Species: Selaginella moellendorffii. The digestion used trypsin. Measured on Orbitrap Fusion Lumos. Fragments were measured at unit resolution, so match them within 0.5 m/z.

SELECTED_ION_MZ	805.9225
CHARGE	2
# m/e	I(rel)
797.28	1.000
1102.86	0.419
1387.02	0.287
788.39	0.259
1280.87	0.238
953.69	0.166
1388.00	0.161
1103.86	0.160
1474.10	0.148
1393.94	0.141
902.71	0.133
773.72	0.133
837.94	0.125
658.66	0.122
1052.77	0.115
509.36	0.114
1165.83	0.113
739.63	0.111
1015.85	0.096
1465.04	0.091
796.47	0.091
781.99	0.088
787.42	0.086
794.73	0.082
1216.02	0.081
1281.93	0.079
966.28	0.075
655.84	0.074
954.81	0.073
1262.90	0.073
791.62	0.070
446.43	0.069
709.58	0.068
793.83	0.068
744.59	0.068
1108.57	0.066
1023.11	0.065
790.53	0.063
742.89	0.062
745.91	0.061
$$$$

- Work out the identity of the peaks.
  - y4, 446.43
- y6, 658.66
- y7, 773.72
- y8, 902.71
- y9, 1015.85
- y10, 1102.86
- y11, 1216.02
- y13, 1387.02
- y14, 1474.10
- b5, 509.36
- b7, 709.58
- b9, 953.69
- b10, 1052.77
- b11, 1165.83
- b12, 1280.87
- b13, 1393.94
- b14, 1465.04
- b12-H2O, 1262.90
- prec-H2O++, 797.28
- b9 13C, 954.81
- y10 13C, 1103.86
- b12 13C, 1281.93
- y13 13C, 1388.00

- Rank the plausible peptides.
  HSGNISLEDVIDIAK, confident